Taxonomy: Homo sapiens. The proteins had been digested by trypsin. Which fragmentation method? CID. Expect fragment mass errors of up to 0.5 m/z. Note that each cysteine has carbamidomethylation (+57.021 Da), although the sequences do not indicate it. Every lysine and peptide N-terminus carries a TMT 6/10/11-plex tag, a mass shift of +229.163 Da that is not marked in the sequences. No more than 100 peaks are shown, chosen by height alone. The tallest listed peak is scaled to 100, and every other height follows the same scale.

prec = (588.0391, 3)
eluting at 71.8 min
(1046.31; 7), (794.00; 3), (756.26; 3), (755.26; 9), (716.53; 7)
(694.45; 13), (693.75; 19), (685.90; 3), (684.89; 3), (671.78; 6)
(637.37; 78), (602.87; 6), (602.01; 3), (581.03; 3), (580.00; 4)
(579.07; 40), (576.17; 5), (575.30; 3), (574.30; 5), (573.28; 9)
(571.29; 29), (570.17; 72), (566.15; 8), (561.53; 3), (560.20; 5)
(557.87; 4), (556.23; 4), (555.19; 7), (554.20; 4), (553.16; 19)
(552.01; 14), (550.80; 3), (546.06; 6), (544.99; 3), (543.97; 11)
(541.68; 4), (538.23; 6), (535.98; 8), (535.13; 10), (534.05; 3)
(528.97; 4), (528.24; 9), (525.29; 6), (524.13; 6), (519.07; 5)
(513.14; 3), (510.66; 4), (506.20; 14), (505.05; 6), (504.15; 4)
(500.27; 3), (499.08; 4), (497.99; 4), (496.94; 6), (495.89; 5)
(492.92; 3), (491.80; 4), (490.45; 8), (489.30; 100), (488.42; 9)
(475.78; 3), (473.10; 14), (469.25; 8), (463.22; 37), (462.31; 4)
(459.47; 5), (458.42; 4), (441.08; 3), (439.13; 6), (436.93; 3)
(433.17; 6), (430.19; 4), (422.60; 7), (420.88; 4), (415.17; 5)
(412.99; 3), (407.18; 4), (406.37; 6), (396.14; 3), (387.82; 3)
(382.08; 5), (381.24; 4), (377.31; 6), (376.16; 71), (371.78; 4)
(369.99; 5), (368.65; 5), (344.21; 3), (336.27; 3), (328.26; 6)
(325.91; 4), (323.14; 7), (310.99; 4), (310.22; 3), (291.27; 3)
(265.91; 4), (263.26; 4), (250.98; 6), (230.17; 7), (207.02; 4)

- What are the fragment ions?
  376.16: y1; 489.30: y2; 716.53: y4; 755.26: b4; 637.37: b8^2; 693.75: b9^2; 377.31: y1 isotope; 490.45: y2 isotope; 756.26: b4 isotope

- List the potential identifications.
  LIWLYQNLIK
Probability: 0.95

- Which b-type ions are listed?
  b4, b8 and b9.

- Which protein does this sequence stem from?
  Ubiquitin-protein ligase E3C (UBE3C, Q15386), residues 114 to 123.